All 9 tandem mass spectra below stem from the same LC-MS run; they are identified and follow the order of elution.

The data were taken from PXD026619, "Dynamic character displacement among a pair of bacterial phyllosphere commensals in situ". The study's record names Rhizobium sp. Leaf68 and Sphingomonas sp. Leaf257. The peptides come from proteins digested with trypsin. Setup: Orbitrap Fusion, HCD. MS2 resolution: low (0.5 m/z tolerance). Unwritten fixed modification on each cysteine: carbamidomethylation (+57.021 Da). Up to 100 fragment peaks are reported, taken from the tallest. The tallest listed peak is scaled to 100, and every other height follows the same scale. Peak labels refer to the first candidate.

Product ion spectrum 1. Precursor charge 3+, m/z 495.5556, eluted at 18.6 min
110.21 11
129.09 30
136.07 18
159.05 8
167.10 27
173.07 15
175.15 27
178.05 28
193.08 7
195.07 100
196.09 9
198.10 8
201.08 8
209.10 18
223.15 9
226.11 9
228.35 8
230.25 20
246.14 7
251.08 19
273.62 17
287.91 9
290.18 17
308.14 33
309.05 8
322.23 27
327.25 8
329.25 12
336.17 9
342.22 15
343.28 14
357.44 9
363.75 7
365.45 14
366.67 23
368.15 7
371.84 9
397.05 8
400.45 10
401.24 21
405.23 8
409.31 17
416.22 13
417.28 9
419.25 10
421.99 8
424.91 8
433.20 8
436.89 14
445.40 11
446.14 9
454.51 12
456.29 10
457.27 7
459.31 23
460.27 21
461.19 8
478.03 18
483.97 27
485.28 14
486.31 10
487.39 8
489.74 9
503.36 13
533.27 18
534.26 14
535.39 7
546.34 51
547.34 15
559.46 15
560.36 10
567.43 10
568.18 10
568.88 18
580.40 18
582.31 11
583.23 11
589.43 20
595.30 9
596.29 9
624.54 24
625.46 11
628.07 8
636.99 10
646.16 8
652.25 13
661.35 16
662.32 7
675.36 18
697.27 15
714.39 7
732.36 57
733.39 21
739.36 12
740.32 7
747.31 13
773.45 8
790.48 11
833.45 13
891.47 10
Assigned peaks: 175.15 y1; 322.23 y2; 459.31 y3; 546.34 y4; 675.36 y5; 732.36 y6; 833.45 y7; 503.36 y9++; 589.43 y11++; 195.07 b2; 308.14 b3; 595.30 b6; 652.25 b7; 582.31 b12++; 290.18 b3-H2O; 167.10 a2; 110.21 imm H; 547.34 y4 isotope; 733.39 y6 isotope
Rank 1: GHLGDDGTGESHFR (99%)
Mods: none | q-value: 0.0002

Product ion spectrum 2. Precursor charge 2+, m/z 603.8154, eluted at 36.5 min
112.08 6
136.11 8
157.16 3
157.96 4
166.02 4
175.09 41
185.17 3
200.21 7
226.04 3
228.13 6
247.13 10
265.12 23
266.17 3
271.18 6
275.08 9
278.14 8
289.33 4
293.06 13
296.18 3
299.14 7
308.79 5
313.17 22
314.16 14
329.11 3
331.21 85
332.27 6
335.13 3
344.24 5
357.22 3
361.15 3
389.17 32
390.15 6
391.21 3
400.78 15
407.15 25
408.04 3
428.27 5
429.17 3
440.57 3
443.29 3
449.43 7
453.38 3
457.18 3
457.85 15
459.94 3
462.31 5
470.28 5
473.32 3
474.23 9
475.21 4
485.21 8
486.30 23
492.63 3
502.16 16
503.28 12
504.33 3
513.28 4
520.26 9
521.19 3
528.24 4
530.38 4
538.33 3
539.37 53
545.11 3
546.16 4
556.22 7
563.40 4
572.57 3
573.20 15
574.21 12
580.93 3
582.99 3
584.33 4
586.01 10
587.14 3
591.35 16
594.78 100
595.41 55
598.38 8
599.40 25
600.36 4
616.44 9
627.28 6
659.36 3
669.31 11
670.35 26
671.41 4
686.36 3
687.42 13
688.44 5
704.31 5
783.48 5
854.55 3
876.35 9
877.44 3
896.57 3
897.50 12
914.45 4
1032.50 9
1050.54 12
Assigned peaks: 175.09 y1; 331.21 y2; 616.44 y5; 687.42 y6; 400.78 y7++; 914.45 y8; 457.85 y8++; 539.37 y9++; 293.06 b2; 407.15 b3; 520.26 b4; 591.35 b5; 704.31 b6; 876.35 b8; 1032.50 b9; 313.17 y2-H2O; 428.27 y3-H2O; 485.21 y4-H2O; 486.30 y4-NH3; 598.38 y5-H2O; 599.40 y5-NH3; 669.31 y6-H2O; 670.35 y6-NH3; 783.48 y7-NH3; 896.57 y8-H2O; 897.50 y8-NH3; 275.08 b2-H2O; 389.17 b3-H2O; 502.16 b4-H2O; 573.20 b5-H2O; 686.36 b6-H2O; 265.12 a2; 594.78 prec-H2O++; 136.11 imm Y; 408.04 b3 isotope; 521.19 b4 isotope; 600.36 y5-NH3 isotope; 671.41 y6-NH3 isotope; 688.44 y6 isotope; 877.44 b8 isotope
Rank 1: EYNLALGDRR (99%)
Mods: none | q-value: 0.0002

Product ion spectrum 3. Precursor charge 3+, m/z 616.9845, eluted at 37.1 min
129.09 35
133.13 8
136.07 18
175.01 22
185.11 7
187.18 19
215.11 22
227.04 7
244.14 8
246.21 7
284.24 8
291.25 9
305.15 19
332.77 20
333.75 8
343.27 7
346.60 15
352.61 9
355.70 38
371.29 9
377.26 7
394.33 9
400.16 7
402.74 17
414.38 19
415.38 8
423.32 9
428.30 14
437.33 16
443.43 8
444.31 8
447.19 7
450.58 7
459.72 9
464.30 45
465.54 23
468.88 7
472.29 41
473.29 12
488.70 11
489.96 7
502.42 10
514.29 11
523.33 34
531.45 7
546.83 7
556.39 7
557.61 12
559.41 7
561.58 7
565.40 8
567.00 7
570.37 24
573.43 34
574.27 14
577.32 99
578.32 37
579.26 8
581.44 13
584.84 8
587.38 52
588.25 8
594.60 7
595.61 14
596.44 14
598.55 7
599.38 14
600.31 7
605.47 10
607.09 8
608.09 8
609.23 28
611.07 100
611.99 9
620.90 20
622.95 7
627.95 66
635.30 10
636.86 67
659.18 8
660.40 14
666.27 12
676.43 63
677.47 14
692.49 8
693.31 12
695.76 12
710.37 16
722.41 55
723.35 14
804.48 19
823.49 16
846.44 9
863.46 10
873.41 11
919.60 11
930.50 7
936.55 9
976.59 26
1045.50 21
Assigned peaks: 175.01 y1; 377.26 y3; 464.30 y4; 577.32 y5; 676.43 y6; 804.48 y7; 402.74 y7++; 919.60 y8; 976.59 y9; 488.70 y9++; 570.37 y10++; 620.90 y11++; 244.14 b2; 343.27 b3; 472.29 b4; 710.37 b6; 355.70 b6++; 873.41 b7; 437.33 b7++; 930.50 b8; 1045.50 b9; 523.33 b9++; 587.38 b10++; 636.86 b11++; 447.19 y4-NH3; 559.41 y5-H2O; 227.04 b2-NH3; 514.29 b9-H2O++; 627.95 b11-H2O++; 693.31 b6-NH3 or b12++; 611.07 prec-H2O+++; 136.07 imm Y; 473.29 b4 isotope; 578.32 y5 isotope; 677.47 y6 isotope
Rank 1: SRVEHTYGDKVLSAMR (99%)
Mods: none | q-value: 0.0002 | Protein: Decarboxylating 6-phosphogluconate dehydrogenase (gnd, A0A7Y7QSN2)

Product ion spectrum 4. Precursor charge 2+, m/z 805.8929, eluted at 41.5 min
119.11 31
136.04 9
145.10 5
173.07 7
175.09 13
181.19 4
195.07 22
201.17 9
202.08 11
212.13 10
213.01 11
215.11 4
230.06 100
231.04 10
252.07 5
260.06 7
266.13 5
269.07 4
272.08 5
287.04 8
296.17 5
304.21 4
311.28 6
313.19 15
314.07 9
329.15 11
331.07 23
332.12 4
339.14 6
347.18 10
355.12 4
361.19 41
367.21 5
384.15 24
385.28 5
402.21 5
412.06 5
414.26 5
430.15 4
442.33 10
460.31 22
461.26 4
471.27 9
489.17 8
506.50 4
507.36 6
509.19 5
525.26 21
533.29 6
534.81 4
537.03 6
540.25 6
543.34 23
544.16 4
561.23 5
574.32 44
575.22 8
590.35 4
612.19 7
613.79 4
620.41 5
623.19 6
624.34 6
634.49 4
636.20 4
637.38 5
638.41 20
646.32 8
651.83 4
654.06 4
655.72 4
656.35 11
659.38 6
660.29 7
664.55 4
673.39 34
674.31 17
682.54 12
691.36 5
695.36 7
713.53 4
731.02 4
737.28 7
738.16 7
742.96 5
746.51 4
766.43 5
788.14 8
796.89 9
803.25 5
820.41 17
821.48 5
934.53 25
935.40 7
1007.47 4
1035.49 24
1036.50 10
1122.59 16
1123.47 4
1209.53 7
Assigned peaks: 175.09 y1; 304.21 y2; 361.19 y3; 460.31 y4; 574.32 y5; 673.39 y6; 820.41 y7; 934.53 y8; 1035.49 y9; 1122.59 y10; 1209.53 y11; 691.36 y13++; 230.06 b2; 331.07 b3; 402.21 b4; 489.17 b5; 442.33 y4-H2O; 656.35 y6-NH3; 682.54 y13-H2O++; 212.13 b2-H2O; 213.01 b2-NH3; 313.19 b3-H2O; 384.15 b4-H2O; 471.27 b5-H2O; 659.38 b7-H2O; 660.29 b7-NH3; 202.08 a2; 796.89 prec-H2O++; 575.22 y5 isotope; 674.31 y6 isotope; 821.48 y7 isotope; 935.40 y8 isotope; 1036.50 y9 isotope; 1123.47 y10 isotope
Rank 1: TQTASSTNFVNVGER (99%)
Mods: none | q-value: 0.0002

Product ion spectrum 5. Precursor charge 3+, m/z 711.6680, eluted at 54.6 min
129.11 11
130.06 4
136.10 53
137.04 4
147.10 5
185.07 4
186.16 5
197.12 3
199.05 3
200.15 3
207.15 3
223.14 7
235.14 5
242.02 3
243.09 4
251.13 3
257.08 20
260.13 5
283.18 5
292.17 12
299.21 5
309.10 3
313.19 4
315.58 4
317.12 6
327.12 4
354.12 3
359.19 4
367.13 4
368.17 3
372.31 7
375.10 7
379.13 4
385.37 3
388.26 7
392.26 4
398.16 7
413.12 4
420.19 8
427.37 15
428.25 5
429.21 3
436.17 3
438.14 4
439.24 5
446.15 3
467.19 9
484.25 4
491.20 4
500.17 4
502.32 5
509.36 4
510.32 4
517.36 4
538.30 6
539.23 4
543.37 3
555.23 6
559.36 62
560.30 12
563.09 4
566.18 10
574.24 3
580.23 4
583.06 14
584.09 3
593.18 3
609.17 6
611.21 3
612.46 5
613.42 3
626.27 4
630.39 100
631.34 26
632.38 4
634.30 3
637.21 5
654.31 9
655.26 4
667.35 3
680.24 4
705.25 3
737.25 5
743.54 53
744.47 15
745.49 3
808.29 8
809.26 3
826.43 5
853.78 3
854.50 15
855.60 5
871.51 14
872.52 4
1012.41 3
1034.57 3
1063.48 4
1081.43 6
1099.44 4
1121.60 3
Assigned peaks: 147.10 y1; 260.13 y2; 317.12 y3; 388.26 y4; 502.32 y5; 559.36 y6; 630.39 y7; 743.54 y8; 871.51 y9; 1034.57 y10; 1121.60 y11; 257.08 b3; 420.19 b4; 292.17 b5++; 826.43 b8; 1012.41 b10; 1099.44 b11; 299.21 y3-H2O; 484.25 y5-H2O; 854.50 y9-NH3; 566.18 b5-NH3; 808.29 b8-H2O; 129.11 b2 or y1-H2O; 654.31 b6 or y13++; 136.10 imm Y; 560.30 y6 isotope; 631.34 y7 isotope; 744.47 y8 isotope; 809.26 b8-H2O isotope; 855.60 y9-NH3 isotope; 872.52 y9 isotope
Rank 1: AGQYYAGDGESYQIAGNAGLK (99%)
Mods: none | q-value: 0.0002 | Protein: TonB-dependent receptor (HKX05_19900, A0A7Y7QYJ5)

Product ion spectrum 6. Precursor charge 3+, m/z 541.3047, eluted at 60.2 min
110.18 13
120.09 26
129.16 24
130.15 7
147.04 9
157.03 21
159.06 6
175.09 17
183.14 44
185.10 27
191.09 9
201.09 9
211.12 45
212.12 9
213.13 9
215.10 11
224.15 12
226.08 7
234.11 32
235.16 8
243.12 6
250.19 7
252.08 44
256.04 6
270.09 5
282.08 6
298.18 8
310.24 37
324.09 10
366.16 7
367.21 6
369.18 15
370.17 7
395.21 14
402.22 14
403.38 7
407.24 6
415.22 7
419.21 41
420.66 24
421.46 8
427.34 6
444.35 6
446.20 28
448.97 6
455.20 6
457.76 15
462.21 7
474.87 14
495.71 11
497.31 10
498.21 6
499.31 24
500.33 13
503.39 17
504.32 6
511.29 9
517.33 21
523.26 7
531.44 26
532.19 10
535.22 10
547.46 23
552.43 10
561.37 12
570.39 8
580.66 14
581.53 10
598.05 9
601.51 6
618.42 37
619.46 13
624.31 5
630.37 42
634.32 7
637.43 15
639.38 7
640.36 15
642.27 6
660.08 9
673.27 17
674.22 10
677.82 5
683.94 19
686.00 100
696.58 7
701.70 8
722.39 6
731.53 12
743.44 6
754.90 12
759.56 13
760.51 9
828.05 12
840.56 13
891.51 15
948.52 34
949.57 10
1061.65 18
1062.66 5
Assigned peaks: 175.09 y1; 419.21 y3; 547.46 y4; 618.42 y5; 948.52 y8; 474.87 y8++; 1061.65 y9; 531.44 y9++; 637.43 y11++; 686.00 y12++; 754.90 y13++; 252.08 b3; 462.21 b5; 561.37 b6; 234.11 b3-H2O; 444.35 b5-H2O; 224.15 a3; 402.22 y3-NH3 or b12+++; 446.20 b9++ or y7++; 731.53 y6 or b8; 891.51 y7 or b9; 110.18 imm H; 120.09 imm F; 619.46 y5 isotope; 949.57 y8 isotope; 1062.66 y9 isotope
Rank 1: GGHPLVIGCIAKPFR (99%)
Mods: only the fixed ones | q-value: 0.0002

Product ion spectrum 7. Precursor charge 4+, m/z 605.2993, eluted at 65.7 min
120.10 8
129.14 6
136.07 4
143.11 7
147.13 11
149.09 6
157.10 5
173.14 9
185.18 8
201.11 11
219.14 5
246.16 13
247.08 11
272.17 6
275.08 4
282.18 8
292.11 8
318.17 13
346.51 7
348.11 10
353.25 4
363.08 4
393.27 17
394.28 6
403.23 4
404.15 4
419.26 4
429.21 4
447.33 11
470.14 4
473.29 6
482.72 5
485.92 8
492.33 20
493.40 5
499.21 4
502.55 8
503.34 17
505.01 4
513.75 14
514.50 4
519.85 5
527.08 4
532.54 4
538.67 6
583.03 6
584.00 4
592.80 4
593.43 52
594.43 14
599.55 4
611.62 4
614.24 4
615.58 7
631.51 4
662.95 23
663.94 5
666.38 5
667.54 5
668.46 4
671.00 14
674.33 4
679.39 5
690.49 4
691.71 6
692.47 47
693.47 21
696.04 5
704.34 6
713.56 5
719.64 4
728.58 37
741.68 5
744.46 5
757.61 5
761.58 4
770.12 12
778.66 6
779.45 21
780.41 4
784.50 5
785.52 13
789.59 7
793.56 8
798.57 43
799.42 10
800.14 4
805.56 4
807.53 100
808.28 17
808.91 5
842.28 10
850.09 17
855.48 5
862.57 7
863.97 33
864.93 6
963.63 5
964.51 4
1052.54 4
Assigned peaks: 147.13 y1; 246.16 y2; 393.27 y3; 492.33 y4; 593.43 y5; 692.47 y6; 805.56 y7; 862.57 y8; 963.63 y9; 292.11 b2; 363.08 b3; 842.28 b7; 1052.54 b9; 671.00 b11++; 728.58 b12++; 807.53 b14++; 863.97 b15++; 129.14 y1-H2O; 798.57 b14-H2O++; 120.10 imm F; 394.28 y3 isotope; 493.40 y4 isotope; 594.43 y5 isotope; 693.47 y6 isotope; 964.51 y9 isotope
Rank 1: MCAEGHRPICQDTGIVTVFVK (99%)
Mods: only the fixed ones | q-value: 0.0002

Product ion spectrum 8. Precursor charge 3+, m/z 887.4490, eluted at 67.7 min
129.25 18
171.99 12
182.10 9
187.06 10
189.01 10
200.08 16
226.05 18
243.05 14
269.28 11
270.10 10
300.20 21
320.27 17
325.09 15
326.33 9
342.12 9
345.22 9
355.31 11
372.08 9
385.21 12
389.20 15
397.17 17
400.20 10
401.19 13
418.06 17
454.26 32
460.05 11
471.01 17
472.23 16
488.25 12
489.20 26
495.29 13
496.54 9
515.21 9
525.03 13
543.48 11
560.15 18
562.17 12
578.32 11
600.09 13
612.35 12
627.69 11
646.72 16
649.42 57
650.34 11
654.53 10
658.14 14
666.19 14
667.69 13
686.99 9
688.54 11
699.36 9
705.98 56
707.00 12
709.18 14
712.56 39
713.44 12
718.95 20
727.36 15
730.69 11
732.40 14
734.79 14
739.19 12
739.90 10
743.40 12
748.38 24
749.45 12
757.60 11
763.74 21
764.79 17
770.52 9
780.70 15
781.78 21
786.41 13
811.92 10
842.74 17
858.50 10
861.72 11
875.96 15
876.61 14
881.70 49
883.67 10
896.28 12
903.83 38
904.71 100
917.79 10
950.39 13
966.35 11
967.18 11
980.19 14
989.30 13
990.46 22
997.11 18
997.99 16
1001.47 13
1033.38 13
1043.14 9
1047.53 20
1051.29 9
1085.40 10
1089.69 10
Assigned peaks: 345.22 y3; 649.42 y6; 748.38 y7; 876.61 y8; 990.46 y9; 1089.69 y10; 917.79 y17++; 1051.29 y20++; 200.08 b2; 418.06 b4; 560.15 b6; 182.10 b2-H2O; 489.20 y5 or b5; 881.70 prec-H2O+++; 650.34 y6 isotope; 749.45 y7 isotope
Rank 1: QASMAAGIPKEVPAYGVNQVCGSGLR (99%)
Mods: only the fixed ones | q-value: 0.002

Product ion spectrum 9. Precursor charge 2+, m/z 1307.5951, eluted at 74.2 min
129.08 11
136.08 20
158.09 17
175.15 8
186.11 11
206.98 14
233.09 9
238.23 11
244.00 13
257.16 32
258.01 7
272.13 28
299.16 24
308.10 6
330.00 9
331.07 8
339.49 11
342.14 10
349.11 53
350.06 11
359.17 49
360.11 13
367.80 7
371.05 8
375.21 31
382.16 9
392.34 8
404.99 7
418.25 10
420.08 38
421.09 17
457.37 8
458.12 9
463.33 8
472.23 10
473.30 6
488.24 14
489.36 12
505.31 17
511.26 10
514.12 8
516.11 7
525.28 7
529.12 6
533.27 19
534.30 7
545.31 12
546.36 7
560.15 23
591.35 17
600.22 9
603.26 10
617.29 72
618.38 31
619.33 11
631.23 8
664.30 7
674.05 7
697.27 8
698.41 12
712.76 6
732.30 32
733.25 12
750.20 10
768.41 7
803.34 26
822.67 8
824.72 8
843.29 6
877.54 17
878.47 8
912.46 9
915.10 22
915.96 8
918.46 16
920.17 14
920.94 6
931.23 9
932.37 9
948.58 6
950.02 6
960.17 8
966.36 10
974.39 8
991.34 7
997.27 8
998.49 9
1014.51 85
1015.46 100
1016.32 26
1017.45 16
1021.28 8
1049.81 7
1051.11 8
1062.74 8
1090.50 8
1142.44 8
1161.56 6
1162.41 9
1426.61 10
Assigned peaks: 175.15 y1; 272.13 y2; 359.17 y3; 560.15 y5; 617.29 y6; 732.30 y7; 1014.51 y10; 349.11 b3; 420.08 b4; 533.27 b5; 948.58 b10; 158.09 y1-NH3; 342.14 y3-NH3; 600.22 y6-NH3; 768.41 y14-H2O++; 516.11 b5-NH3; 505.31 a5; 803.34 y8 or b8-NH3; 350.06 b3 isotope; 360.11 y3 isotope; 534.30 b5 isotope; 618.38 y6 isotope; 733.25 y7 isotope
Rank 1: YANALGDDGALQYTFPNADGSNSPR (99%)
Mods: none | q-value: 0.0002 | Protein: TonB-dependent receptor (N4G62_03900, A0ABU5LMK8)